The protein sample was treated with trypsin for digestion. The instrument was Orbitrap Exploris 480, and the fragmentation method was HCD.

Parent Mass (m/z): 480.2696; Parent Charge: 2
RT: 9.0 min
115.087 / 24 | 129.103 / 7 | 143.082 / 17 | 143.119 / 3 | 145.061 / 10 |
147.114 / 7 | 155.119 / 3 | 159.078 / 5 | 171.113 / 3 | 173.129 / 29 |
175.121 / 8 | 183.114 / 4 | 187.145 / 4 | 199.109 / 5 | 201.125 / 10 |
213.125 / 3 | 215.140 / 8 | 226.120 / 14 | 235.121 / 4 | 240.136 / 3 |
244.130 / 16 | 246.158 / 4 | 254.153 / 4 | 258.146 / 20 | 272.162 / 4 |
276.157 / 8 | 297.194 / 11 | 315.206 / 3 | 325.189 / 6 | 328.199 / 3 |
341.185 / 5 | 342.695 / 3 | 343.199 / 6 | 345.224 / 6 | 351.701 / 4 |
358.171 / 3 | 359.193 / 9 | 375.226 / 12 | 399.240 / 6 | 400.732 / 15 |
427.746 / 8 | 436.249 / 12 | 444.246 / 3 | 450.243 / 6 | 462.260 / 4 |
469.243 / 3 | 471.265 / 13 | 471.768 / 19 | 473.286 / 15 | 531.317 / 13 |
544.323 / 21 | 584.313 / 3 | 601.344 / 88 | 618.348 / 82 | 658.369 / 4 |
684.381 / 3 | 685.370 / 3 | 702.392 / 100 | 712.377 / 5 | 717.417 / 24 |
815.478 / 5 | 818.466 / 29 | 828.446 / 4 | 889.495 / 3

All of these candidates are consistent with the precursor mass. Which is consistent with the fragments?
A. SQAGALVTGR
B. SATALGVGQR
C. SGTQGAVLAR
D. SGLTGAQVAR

(D)

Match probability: 99%
Fragment annotation: 143.119 (int(GL-CO)), 145.061 (b2+), 159.078 (int(TG)), 171.113 (int(GL)), 175.121 (y1+), 187.145 (int(LT-CO)), 215.140 (int(LT)), 240.136 (b3-H2O+), 246.158 (y2+), 254.153 (int(GLT-H2O)), 258.146 (b3+), 272.162 (int(GLT)), 328.199 (y3-NH3+), 341.185 (b4-H2O+), 342.695 (y7-H2O++), 345.224 (y3+), 351.701 (y7++), 358.171 (int(TGAQ)), 359.193 (b4+), 399.240 (y8-H2O++), 427.746 (y9-H2O++), 469.243 (b6-H2O+), 471.265 (parent-H2O++), 473.286 (y4+), 544.323 (y5+), 584.313 (y6-NH3+), 601.344 (y6+), 684.381 (y7-H2O+), 685.370 (y7-NH3+), 702.392 (y7+), 815.478 (y8+)
Apparently also in the isolation window: AATVSGVVEK (2+, m/z 480.77): 143.082 (b2+), 147.114 (y1+), 244.130 (b3+), 276.157 (y2+), 343.199 (b4+), 375.226 (y3+), 531.317 (y5+), 618.348 (y6+), 717.417 (y7+), 818.466 (y8+)